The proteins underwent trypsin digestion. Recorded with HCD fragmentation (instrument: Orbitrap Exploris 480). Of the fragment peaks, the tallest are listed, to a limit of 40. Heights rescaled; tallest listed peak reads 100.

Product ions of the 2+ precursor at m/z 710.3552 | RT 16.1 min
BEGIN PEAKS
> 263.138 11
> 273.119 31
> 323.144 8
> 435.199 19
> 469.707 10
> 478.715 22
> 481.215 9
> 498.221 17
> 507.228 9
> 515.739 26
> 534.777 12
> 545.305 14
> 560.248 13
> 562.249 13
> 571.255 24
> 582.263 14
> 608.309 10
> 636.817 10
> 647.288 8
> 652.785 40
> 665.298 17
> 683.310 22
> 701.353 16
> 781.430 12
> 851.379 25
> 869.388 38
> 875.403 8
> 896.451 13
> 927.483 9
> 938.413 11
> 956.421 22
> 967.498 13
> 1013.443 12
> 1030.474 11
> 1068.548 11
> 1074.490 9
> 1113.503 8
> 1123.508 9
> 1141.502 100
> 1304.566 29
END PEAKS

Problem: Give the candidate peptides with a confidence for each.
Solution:
1. FGFTADHVAQQAK (confidence 99%)

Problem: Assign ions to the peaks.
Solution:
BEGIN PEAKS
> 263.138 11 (n/a)
> 273.119 31 (n/a)
> 323.144 8 (n/a)
> 435.199 19 (b(4)-H2O)
> 469.707 10 (n/a)
> 478.715 22 (n/a)
> 481.215 9 (n/a)
> 498.221 17 (n/a)
> 507.228 9 (n/a)
> 515.739 26 (n/a)
> 534.777 12 (y(10)++)
> 545.305 14 (y(5))
> 560.248 13 (n/a)
> 562.249 13 (n/a)
> 571.255 24 (n/a)
> 582.263 14 (n/a)
> 608.309 10 (y(11)++)
> 636.817 10 (y(12)++)
> 647.288 8 (n/a)
> 652.785 40 (n/a)
> 665.298 17 (n/a)
> 683.310 22 (n/a)
> 701.353 16 (parent-H2O++)
> 781.430 12 (y(7))
> 851.379 25 (n/a)
> 869.388 38 (n/a)
> 875.403 8 (b(8))
> 896.451 13 (y(8))
> 927.483 9 (n/a)
> 938.413 11 (n/a)
> 956.421 22 (n/a)
> 967.498 13 (y(9))
> 1013.443 12 (n/a)
> 1030.474 11 (n/a)
> 1068.548 11 (y(10))
> 1074.490 9 (b(10))
> 1113.503 8 (n/a)
> 1123.508 9 (n/a)
> 1141.502 100 (n/a)
> 1304.566 29 (n/a)
END PEAKS

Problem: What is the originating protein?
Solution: Transketolase (BHS09_36875, A0AAE6KX26), residues 688 to 700; number of other genes with the same peptide: 1.